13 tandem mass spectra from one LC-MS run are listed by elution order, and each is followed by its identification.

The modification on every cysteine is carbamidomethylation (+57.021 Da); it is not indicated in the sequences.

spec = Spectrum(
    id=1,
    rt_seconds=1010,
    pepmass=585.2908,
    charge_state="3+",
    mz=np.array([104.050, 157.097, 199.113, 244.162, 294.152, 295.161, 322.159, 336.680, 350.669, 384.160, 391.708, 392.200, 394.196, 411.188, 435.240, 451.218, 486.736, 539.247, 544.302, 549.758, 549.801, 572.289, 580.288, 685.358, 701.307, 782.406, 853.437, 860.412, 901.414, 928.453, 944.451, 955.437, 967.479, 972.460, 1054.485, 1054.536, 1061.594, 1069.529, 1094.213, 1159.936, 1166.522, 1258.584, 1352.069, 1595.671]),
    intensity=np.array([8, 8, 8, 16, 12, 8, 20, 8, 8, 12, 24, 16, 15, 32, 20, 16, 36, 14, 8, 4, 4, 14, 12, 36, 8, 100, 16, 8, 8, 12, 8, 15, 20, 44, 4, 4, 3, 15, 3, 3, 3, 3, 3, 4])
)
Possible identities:
- [+42.0106]-AAHLHQSNAPPTDQPK	99%
What each peak is: 157.097 [a2], 244.162 [y2], 294.152 [a3], 391.708 [y7^2], 394.196 [b7^2], 411.188 [internal-PPTD], 435.240 [b4], 451.218 [b8^2], 486.736 [b9^2], 539.247 [internal-PPTDQ], 544.302 [a5], 572.289 [b5], 685.358 [y6], 782.406 [y7], 853.437 [y8], 901.414 [b8], 955.437 [b9-NH3], 967.479 [y9], 972.460 [b9], 1054.536 [y10], 1069.529 [b10]

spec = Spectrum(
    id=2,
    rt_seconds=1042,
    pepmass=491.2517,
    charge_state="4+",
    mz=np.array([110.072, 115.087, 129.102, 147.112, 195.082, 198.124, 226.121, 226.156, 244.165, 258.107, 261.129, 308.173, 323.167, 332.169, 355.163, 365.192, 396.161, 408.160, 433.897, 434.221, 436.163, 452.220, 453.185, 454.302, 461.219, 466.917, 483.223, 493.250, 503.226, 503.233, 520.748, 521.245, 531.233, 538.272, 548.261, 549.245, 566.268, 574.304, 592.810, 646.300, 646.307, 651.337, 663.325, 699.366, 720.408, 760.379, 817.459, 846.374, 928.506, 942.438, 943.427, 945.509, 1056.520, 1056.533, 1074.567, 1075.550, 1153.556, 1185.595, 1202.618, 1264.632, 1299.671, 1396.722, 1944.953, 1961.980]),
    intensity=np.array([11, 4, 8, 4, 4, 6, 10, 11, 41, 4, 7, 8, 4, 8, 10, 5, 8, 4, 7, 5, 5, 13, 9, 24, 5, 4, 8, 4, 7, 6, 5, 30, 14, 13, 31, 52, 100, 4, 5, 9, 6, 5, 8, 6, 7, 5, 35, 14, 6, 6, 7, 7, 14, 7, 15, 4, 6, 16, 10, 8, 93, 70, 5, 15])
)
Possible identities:
- LGHGSNPPQEQPHEPLPK	99%
What each peak is: 110.072 [imm. H], 129.102 [y1-H2O], 147.112 [y1], 226.156 [y2-H2O], 244.165 [y2], 258.107 [internal-QE], 308.173 [b3], 332.169 [b7^2], 355.163 [internal-PQE], 365.192 [b4], 396.161 [internal-HGSN], 433.897 [y11^3], 434.221 [b5-H2O], 452.220 [b5], 454.302 [y4], 483.223 [internal-PQEQ], 538.272 [a6], 548.261 [b6-H2O], 549.245 [b6-NH3], 566.268 [b6], 592.810 [y10-H2O^2], 646.300 [b7-NH3], 663.325 [b7], 720.408 [y6], 760.379 [b8], 817.459 [y7], 928.506 [y8-NH3], 945.509 [y8], 1056.533 [y9-H2O], 1074.567 [y9], 1185.595 [y10-NH3], 1202.618 [y10], 1299.671 [y11], 1396.722 [y12], 1961.980 [precursor]

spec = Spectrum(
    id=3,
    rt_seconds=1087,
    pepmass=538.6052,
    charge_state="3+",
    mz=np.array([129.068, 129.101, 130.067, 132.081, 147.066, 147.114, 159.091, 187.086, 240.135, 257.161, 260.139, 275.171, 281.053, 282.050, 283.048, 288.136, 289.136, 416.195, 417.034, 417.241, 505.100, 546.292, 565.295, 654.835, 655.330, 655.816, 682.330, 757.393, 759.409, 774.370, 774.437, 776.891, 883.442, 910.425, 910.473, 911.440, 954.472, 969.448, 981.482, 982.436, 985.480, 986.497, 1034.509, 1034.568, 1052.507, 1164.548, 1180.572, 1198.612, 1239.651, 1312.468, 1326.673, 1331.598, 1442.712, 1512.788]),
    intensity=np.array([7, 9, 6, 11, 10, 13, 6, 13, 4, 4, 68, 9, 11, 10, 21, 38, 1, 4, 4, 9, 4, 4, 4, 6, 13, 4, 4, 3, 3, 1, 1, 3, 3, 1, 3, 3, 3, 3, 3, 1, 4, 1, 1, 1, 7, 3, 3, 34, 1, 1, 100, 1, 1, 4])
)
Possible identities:
- TWQGRPENVEAAQK	99%
What each peak is: 129.101 [y1-H2O], 147.114 [y1], 159.091 [imm. W], 257.161 [y2-H2O], 260.139 [a2], 275.171 [y2], 288.136 [b2], 416.195 [b3], 417.241 [y4], 546.292 [y5], 654.835 [y12-H2O^2], 655.330 [y12-NH3^2], 759.409 [y7], 969.448 [b8], 985.480 [y9], 1198.612 [y11], 1326.673 [y12]

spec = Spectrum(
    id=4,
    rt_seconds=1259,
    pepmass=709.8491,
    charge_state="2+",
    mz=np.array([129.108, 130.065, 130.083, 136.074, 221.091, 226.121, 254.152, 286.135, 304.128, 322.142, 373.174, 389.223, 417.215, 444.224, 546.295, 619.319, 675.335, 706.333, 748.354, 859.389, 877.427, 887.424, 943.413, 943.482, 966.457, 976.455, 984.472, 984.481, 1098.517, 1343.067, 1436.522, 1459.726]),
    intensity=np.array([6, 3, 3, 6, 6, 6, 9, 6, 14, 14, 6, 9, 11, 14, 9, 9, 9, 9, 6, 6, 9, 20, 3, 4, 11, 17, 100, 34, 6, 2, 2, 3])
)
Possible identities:
- YGTLPPDEASAAAR	90%
What each peak is: 136.074 [imm. Y], 221.091 [b2], 304.128 [b3-H2O], 322.142 [b3], 417.215 [b4-H2O], 546.295 [y6], 619.319 [y13-H2O^2], 675.335 [y7], 887.424 [y9], 966.457 [y10-H2O], 984.472 [y10]

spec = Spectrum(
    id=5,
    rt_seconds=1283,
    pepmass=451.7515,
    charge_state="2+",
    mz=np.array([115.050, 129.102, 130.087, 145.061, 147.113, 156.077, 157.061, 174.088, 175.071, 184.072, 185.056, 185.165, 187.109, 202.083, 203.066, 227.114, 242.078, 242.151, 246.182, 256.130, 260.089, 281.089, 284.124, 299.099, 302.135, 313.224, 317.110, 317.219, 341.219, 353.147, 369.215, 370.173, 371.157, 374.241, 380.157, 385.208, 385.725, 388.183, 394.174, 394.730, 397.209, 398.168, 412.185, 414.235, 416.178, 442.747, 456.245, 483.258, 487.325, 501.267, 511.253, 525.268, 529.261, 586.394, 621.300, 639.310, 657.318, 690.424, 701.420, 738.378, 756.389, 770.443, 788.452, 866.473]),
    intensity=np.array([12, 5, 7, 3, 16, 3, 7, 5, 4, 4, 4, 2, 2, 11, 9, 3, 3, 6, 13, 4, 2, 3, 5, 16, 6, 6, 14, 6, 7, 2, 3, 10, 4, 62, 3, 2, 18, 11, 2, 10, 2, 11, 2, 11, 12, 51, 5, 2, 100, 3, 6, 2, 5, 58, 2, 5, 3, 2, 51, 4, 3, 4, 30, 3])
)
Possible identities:
- GGSDVLGAVK	99%
What each peak is: 115.050 [b2], 129.102 [y1-H2O], 130.087 [y1-NH3], 145.061 [internal-GS], 147.113 [y1], 174.088 [a3], 175.071 [internal-SD-CO], 184.072 [b3-H2O], 185.056 [internal-SD-H2O], 202.083 [b3], 203.066 [internal-SD], 242.078 [internal-GSD-H2O], 242.151 [internal-LGA], 246.182 [y2], 260.089 [internal-GSD], 284.124 [internal-SDV-H2O], 299.099 [b4-H2O], 302.135 [internal-SDV], 317.110 [b4], 317.219 [y3], 341.219 [internal-VLGA], 374.241 [y4], 385.208 [internal-DVLG], 385.725 [y8-H2O^2], 388.183 [a5], 394.730 [y8^2], 398.168 [b5-H2O], 414.235 [y9-H2O^2], 416.178 [b5], 442.747 [precursor-H2O^2], 487.325 [y5], 501.267 [a6], 511.253 [b6-H2O], 529.261 [b6], 586.394 [y6], 639.310 [b8-H2O], 657.318 [b8], 701.420 [y7], 738.378 [b9-H2O], 756.389 [b9], 770.443 [y8-H2O], 788.452 [y8]

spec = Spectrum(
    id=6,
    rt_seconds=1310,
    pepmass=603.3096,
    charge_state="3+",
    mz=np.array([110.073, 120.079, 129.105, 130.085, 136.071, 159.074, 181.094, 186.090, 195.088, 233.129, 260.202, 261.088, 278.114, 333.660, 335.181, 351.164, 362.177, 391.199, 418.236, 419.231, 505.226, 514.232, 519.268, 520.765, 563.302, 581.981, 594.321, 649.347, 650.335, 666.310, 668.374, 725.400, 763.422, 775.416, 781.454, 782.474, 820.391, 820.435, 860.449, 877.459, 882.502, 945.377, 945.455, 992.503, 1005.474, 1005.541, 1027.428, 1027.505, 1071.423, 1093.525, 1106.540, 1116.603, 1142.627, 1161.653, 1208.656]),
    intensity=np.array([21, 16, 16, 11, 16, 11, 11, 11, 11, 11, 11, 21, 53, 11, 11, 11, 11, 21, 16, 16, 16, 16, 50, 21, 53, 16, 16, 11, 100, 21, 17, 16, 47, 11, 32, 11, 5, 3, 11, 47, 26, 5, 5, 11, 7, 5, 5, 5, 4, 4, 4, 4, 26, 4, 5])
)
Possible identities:
- HGPVQM[+15.9949]PYTLLHPSSK	90%
What each peak is: 110.073 [imm. H], 130.085 [y1-NH3], 195.088 [b2], 333.660 [b6^2], 418.236 [y4], 505.226 [b9-H2O^2], 514.232 [b9^2], 519.268 [b5], 563.302 [y10-NH3^2], 581.981 [precursor-CH4SO^3], 666.310 [b6], 668.374 [y6], 725.400 [internal-PYTLLH], 781.454 [y7], 882.502 [y8], 1142.627 [y10]

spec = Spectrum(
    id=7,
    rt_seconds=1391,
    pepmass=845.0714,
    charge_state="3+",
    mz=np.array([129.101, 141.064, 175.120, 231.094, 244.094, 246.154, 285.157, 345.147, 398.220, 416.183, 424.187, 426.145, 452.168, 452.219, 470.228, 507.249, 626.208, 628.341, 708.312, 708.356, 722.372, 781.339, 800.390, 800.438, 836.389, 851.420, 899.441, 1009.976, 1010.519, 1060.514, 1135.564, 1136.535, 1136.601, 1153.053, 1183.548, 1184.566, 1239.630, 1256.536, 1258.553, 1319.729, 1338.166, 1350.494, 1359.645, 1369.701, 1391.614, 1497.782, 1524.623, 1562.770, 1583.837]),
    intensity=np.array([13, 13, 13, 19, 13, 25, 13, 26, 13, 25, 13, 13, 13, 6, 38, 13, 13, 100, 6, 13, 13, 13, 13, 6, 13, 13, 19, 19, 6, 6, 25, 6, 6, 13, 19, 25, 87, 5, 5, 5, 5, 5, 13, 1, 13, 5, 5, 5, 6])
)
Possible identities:
- TENAVSSSSSSEKPSGVVGDPLGDAR	90%
What each peak is: 175.120 [y1], 231.094 [b2], 244.094 [internal-EN], 246.154 [y2], 285.157 [internal-NAV], 345.147 [b3], 416.183 [b4], 628.341 [y6], 800.390 [y8], 899.441 [y9], 1009.976 [y21^2], 1239.630 [y13], 1391.614 [b14]

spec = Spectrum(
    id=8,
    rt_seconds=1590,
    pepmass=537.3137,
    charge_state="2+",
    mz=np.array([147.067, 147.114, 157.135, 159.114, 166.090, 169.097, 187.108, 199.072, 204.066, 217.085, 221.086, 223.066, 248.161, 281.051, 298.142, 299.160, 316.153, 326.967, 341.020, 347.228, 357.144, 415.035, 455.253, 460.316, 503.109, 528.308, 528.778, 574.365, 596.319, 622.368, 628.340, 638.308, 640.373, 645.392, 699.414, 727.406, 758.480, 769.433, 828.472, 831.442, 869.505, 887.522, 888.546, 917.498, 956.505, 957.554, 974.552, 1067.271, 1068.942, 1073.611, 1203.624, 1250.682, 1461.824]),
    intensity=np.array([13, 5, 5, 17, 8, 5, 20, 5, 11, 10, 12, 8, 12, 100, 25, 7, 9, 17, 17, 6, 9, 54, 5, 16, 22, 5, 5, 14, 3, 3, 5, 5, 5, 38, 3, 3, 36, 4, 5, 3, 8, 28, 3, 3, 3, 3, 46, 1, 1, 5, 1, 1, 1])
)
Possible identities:
- VSELANLVTK	99%
What each peak is: 147.114 [y1], 159.114 [a2], 169.097 [b2-H2O], 187.108 [b2], 199.072 [internal-SE-H2O], 217.085 [internal-SE], 248.161 [y2], 298.142 [b3-H2O], 316.153 [b3], 347.228 [y3], 460.316 [y4], 528.308 [precursor-H2O^2], 574.365 [y5], 645.392 [y6], 727.406 [b7], 758.480 [y7], 869.505 [y8-H2O], 887.522 [y8], 974.552 [y9]

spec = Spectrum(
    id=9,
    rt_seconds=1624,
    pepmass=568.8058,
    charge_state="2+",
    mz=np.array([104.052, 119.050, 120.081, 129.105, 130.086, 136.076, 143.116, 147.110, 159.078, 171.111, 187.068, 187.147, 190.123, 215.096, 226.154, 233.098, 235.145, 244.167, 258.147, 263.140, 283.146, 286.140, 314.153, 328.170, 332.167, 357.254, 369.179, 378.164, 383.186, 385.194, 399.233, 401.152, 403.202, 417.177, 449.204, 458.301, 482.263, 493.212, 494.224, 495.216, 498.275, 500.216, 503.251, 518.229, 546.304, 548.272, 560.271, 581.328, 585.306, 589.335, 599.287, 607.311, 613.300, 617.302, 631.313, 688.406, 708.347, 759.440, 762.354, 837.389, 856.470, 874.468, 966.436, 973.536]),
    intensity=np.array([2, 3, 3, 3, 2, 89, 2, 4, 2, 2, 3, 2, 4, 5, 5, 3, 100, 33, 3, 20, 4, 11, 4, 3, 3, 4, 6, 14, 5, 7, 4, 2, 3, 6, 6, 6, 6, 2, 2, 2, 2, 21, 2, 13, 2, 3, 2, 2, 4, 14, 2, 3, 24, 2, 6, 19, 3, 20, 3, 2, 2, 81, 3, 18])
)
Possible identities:
- YVDAVMTIPK	99%
What each peak is: 104.052 [imm. M], 130.086 [y1-NH3], 136.076 [imm. Y], 143.116 [internal-AV-CO], 147.110 [y1], 171.111 [internal-AV], 226.154 [y2-H2O], 235.145 [a2], 244.167 [y2], 263.140 [b2], 286.140 [internal-VDA], 357.254 [y3], 378.164 [b3], 403.202 [internal-AVMT], 417.177 [internal-DAVM], 449.204 [b4], 458.301 [y4], 548.272 [b5], 589.335 [y5], 688.406 [y6], 759.440 [y7], 762.354 [b7-H2O], 856.470 [y8-H2O], 874.468 [y8], 973.536 [y9]

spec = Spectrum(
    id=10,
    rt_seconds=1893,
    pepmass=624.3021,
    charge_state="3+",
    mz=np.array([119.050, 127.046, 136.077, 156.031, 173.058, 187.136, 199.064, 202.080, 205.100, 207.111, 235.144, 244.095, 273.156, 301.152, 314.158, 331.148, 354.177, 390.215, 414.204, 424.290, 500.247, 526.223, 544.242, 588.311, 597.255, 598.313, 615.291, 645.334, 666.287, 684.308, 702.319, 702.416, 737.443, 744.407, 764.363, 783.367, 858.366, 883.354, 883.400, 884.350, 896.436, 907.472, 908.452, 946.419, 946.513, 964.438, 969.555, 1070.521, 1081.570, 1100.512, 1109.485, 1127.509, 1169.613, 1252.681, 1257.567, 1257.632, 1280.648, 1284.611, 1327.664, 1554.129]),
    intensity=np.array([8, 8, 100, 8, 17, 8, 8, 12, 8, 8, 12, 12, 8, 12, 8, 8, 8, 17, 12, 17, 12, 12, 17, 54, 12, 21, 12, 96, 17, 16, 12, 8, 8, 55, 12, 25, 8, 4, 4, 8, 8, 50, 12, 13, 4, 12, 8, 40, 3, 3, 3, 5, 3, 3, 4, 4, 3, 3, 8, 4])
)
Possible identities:
- DGASGGVASVYYVGPTGWK	99%
What each peak is: 136.077 [imm. Y], 173.058 [b2], 244.095 [b3], 301.152 [internal-SGGV], 390.215 [y3], 526.223 [b7-H2O], 544.242 [b7], 588.311 [y5], 597.255 [b8-H2O], 645.334 [y6], 684.308 [b9-H2O], 702.319 [b9], 744.407 [y7], 783.367 [b10-H2O], 907.472 [y8], 946.419 [b11-H2O], 964.438 [b11], 1070.521 [y9], 1109.485 [b12-H2O], 1127.509 [b12], 1169.613 [y10], 1327.664 [y12]

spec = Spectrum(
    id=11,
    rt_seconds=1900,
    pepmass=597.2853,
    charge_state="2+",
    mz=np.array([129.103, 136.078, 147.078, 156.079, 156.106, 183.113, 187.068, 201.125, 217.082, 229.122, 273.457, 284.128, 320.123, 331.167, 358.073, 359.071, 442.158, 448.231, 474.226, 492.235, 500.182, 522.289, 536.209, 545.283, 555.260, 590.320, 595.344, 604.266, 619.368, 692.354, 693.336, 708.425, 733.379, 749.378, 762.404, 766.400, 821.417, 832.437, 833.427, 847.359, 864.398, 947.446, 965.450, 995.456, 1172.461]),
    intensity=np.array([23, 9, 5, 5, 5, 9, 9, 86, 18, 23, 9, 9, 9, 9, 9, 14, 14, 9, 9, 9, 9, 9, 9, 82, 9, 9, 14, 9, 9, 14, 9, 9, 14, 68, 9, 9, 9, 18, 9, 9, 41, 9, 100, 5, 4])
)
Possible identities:
- DITDGFPCLR	99%
What each peak is: 201.125 [a2], 217.082 [internal-TD], 229.122 [b2], 320.123 [internal-DGF], 448.231 [y3], 474.226 [y8-H2O^2], 545.283 [y4], 692.354 [y5], 749.378 [y6], 864.398 [y7], 947.446 [y8-H2O], 965.450 [y8]

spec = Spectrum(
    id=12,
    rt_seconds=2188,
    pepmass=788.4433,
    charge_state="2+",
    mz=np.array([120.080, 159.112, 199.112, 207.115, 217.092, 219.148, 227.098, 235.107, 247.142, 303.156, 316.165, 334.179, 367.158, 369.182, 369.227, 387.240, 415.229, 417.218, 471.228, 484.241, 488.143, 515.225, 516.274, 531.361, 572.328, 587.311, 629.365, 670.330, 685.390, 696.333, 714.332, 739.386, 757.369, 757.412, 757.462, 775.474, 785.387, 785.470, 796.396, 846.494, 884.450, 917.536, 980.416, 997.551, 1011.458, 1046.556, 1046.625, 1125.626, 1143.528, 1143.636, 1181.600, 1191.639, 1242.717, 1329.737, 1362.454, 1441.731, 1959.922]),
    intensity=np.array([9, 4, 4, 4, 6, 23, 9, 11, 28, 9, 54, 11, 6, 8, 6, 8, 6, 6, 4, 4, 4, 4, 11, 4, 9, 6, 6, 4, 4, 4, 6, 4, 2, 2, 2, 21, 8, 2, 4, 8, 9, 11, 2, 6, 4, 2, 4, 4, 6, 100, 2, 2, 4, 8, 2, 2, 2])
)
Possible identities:
- VFSVPEAAPFTAVLK	90%
What each peak is: 120.080 [imm. F], 219.148 [a2], 235.107 [internal-FS], 247.142 [b2], 316.165 [b3-H2O], 334.179 [b3], 415.229 [b4-H2O], 572.328 [y11^2], 629.365 [internal-PFTAVL], 757.462 [y7-H2O], 775.474 [y7], 846.494 [y8], 917.536 [y9], 1125.626 [y11-H2O], 1143.636 [y11], 1242.717 [y12], 1329.737 [y13]

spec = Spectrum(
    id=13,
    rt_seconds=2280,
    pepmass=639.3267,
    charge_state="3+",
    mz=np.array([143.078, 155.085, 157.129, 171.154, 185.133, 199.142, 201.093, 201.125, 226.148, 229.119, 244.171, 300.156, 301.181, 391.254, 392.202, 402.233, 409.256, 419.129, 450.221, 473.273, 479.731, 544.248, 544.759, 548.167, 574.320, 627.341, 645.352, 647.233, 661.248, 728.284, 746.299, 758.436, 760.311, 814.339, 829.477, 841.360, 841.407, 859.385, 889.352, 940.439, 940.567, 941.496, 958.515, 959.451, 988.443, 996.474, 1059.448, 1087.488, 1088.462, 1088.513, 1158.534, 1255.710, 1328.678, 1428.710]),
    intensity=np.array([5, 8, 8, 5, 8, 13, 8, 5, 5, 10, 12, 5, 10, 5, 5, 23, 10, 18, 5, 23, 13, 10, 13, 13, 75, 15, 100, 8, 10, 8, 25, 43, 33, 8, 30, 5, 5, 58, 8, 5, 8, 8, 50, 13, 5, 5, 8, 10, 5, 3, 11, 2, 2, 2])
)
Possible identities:
- VVCEEELVEAIATATGPK	99%
What each peak is: 199.142 [b2], 229.119 [internal-VE], 300.156 [internal-VEA], 301.181 [y3], 402.233 [y4], 473.273 [y5], 548.167 [internal-CEEE], 574.320 [y6], 627.341 [y7-H2O], 645.352 [y7], 728.284 [b6-H2O], 746.299 [b6], 758.436 [y8], 829.477 [y9], 841.360 [b7-H2O], 859.385 [b7], 940.439 [b8-H2O], 941.496 [y10-NH3], 958.515 [y10], 1087.488 [b9], 1158.534 [b10]

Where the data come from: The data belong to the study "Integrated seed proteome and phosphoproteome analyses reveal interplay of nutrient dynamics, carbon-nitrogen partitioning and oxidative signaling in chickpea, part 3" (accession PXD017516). The specimen is from Cicer arietinum. Sample conditions: material: seed; extract: TiO2 phosphopeptide enrichment. Enzyme used for proteolysis: trypsin. The mass spectrometer was TripleTOF 6600.